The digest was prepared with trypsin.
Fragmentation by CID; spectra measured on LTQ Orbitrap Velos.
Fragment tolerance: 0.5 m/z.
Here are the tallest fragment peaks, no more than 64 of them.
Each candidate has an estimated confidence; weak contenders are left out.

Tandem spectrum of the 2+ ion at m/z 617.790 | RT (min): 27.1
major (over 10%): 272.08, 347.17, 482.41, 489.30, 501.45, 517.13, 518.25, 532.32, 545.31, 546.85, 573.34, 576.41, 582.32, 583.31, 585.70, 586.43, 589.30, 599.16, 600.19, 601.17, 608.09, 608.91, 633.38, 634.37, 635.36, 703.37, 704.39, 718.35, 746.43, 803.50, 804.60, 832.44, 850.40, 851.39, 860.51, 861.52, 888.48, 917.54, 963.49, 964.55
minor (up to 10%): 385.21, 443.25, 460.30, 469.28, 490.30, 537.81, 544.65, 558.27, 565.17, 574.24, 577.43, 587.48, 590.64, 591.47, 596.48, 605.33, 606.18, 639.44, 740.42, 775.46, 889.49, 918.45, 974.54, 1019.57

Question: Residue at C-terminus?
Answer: The residue is arginine (R).

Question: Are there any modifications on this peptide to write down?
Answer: Yes, record oxidation on M5.

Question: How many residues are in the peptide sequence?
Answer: Residue count: 12.

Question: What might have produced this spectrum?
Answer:
1. AAEIM[Oxidation]GEGIGDR (very high)

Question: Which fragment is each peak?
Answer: {"703.37": "y7", "850.40": "y8", "517.13": "y5", "582.32": "y11(2+)", "347.17": "y3", "963.49": "y9", "888.48": "b9", "546.85": "y10(2+)", "482.41": "y9(2+)", "532.32": "b5", "851.39": "y8 M+1", "718.35": "b7", "704.39": "y7 M+1", "832.44": "y8-H2O", "272.08": "b3", "518.25": "y5 M+1", "964.55": "y9 M+1", "589.30": "b6", "385.21": "b4", "889.49": "b9 M+1", "460.30": "y4", "443.25": "y4-NH3", "775.46": "b8", "537.81": "y10-H2O(2+)"}

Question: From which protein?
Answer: Fumarate hydratase class II (fumC, A0A8T5CSQ5), residues 116 to 127.

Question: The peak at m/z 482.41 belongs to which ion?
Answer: It is y9(2+) at m/z 482.41: the last 9 residues (IMGEGIGDR), charge 2+.

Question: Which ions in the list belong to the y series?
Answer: y3, y4, y5, y7, y8, y9, y10 and y11.

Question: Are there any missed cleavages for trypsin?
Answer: The peptide contains none.